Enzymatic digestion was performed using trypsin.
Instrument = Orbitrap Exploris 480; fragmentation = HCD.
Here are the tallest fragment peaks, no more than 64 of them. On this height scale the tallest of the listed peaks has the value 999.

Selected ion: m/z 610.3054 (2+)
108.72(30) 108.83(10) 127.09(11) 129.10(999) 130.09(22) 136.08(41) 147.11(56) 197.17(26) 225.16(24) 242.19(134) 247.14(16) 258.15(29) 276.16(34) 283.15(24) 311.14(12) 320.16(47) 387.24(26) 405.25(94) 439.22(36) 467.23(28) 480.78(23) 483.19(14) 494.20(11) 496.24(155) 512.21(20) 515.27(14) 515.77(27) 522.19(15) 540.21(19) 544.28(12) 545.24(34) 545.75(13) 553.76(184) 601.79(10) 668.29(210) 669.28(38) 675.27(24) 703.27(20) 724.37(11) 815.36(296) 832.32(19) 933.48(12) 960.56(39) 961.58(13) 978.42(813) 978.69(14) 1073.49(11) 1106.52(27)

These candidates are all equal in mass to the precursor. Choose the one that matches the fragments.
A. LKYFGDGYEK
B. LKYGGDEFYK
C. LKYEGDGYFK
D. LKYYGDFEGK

LKYFGDGYEK, listed as A.

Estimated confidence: almost certain
Fragment annotation:
y1-H2O 129.10
y1-NH3 130.09
imm(Y) 136.08
y1 147.11
b2-NH3 225.16
b2 242.19
y2-H2O 258.15
y2 276.16
b3-H2O 387.24
b3 405.25
y3 439.22
internal-YFGD 483.19
y4 496.24
y9-NH3^2 545.24
y9^2 553.76
parent-NH3^2 601.79
y6 668.29
b6 724.37
y7 815.36
y8 978.42
b9 1073.49
y9 1106.52